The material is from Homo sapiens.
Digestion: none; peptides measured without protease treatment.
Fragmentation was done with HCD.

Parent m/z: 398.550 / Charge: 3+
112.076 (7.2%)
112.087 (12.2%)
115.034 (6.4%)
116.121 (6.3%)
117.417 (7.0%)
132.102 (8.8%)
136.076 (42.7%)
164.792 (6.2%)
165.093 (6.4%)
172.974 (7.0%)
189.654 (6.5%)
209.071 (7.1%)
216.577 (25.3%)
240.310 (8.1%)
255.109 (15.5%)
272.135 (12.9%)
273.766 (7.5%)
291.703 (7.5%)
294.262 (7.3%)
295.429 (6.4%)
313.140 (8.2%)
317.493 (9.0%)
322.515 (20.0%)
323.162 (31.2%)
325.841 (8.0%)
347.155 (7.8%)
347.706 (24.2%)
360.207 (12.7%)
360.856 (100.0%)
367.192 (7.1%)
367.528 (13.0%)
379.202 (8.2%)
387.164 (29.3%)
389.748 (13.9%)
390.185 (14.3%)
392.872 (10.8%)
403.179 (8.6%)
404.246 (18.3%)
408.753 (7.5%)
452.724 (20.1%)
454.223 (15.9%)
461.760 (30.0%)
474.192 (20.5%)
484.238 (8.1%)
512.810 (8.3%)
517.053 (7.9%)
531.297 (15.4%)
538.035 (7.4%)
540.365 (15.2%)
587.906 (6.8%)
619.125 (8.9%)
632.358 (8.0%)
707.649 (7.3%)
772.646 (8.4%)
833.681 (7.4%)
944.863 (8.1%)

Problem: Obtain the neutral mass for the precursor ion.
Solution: In daltons, 1192.628, from (m/z − 1.00728) × 3.

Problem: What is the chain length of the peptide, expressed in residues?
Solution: Residue count: 9.

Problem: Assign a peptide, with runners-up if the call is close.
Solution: DRDSYRRIL (95%)

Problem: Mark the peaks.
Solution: 132.10 -> y1, 404.25 -> y6(2+), 461.76 -> y7(2+), 360.21 -> y8(3+), 272.14 -> b2, 387.16 -> b3, 474.19 -> b4, 540.37 -> y4-17, 531.30 -> y8-17(2+), 255.11 -> b2-17, 392.87 -> parent-17(3+), 112.09 -> imm(R-17), 136.08 -> imm(Y)